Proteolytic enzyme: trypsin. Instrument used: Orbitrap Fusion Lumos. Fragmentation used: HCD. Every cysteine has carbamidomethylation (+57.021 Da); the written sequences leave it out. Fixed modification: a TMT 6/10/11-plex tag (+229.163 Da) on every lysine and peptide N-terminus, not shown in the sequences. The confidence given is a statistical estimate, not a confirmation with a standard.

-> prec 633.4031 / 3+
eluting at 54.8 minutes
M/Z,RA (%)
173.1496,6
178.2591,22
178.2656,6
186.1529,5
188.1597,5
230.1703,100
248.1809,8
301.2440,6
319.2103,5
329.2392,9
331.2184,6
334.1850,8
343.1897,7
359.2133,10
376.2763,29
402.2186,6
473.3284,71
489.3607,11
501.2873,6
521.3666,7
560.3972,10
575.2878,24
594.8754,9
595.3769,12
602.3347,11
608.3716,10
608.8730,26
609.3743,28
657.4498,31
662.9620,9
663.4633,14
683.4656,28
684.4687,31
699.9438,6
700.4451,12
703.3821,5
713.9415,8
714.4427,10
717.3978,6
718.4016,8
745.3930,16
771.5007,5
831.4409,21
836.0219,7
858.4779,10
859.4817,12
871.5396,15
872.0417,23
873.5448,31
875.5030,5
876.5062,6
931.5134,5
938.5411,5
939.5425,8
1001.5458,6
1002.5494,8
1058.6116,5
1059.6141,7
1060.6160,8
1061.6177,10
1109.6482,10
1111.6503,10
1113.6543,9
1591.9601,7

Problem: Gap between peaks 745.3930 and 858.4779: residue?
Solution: Spacing 113.0849 -> leucine or isoleucine (L/I), residue mass 113.0841.

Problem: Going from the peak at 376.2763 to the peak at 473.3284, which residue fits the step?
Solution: Gap: 97.0521 | Match: proline (P) | Residue mass: 97.0528

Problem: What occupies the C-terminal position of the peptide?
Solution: That is lysine (K).

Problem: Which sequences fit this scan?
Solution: ETDGLLKPLPK - near certain, 99%

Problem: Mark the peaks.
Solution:
whole tag 230.17
a1 331.22
b1 359.21
y1 376.28
y2 473.33
b3 575.29
b7(2+) 608.37
y4 683.47
a5 717.40
b5 745.39
b6 858.48

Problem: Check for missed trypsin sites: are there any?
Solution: Zero.

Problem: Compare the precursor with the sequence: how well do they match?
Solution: Theoretical m/z = 633.4025, thus error = +0.9 ppm.

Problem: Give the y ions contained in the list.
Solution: y1, y2 and y4.